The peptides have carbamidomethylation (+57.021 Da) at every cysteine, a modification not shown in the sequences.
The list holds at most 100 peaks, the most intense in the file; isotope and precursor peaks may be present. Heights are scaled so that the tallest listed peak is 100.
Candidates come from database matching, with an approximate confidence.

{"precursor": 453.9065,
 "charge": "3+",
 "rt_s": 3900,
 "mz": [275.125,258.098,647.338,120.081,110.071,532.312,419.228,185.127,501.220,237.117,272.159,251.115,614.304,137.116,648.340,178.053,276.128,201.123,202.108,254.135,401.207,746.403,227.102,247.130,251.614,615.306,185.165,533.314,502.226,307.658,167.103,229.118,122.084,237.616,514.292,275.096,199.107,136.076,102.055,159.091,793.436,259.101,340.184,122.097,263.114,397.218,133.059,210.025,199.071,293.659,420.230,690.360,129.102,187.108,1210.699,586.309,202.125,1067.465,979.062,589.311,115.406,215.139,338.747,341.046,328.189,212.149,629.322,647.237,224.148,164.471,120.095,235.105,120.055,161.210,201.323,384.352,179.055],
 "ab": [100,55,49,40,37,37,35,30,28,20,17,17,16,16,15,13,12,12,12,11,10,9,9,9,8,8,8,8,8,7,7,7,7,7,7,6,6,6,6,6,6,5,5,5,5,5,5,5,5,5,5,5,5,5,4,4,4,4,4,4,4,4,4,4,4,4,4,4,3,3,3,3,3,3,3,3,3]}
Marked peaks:
y1 +R(+10) 185.127
y2 +S 272.159
y3 +F 419.228
y4 +L 532.312
y5 +D 647.338
y6 +V 746.403
b2 +HH 275.125
b4 +PE 501.220
b4++ 251.115
b5 +L 614.304
b5++ 307.658
y5-H2O 629.322
a2 247.130
a5 586.309
int(PE-CO) 199.107
int(DL-CO) 201.123
int(PE) 227.102
int(DL) 229.118
int(FS) 235.105
int(LVD) 328.189
int(PEL) 340.184
immonium E 102.055
immonium H 110.071
immonium F 120.081
int(DL-CO) isotope 202.125
b4++ isotope 251.614
b2 isotope 276.128
y3 isotope 420.230
b4 isotope 502.226
y4 isotope 533.314
b5 isotope 615.306
y5 isotope 648.340
Top hit: HHPELVDLFSR(+10) [99%]
Modified residues: a heavy SILAC label on R11 | Calculated monoisotopic mass: 1358.6971 Da | Mass error: +0.5 ppm | Bond coverage: 8 of 10 | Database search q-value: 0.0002 | Source protein: Inhibitor of Bruton tyrosine kinase (IBTK, Q9P2D0) | Protein positions: 164-174 | Organism: Homo sapiens | Order not shown by the fragments: P3-E4

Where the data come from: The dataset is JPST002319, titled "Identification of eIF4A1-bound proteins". Taxonomy: Homo sapiens. Sample conditions: strain: HEK293; material: cells; extract: streptavidin pulldown; silac mix: light naive cells vs heavy SBP-tagged eIF4A1-expressing cells. Digest: trypsin. Measurements were performed with Q Exactive as the instrument.